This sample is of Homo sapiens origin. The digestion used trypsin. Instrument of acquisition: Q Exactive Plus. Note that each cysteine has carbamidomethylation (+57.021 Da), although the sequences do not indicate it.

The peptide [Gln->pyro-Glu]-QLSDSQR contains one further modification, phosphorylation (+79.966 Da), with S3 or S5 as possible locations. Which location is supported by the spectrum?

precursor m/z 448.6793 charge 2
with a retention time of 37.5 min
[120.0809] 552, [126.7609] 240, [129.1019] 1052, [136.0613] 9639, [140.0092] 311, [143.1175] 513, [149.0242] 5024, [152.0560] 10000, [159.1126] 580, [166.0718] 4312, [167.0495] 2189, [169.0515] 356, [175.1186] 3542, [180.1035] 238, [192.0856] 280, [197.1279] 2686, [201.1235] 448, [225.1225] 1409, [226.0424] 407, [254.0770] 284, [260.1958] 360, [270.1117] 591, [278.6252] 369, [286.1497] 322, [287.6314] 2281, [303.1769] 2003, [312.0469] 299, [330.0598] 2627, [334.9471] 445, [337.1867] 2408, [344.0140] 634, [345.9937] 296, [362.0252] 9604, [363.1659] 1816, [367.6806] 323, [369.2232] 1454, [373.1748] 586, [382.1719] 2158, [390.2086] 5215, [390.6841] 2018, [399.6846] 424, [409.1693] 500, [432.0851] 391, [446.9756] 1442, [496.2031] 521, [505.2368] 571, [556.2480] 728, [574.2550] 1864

S3 accounts for y3 at 390.2086 and y4 at 505.2368, which S5 cannot do. The location is S3: [Gln->pyro-Glu]-QLS[Phospho]DSQR.

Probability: 0.99
Annotated peaks: [(390.2086, "y3"), (175.1186, "y1"), (197.1279, "a2"), (287.6314, "y5-H3PO4++"), (303.1769, "y2"), (574.2550, "y5-H3PO4"), (225.1225, "b2"), (505.2368, "y4"), (496.2031, "b5-H3PO4"), (409.1693, "b4-H3PO4"), (286.1497, "y2-NH3")]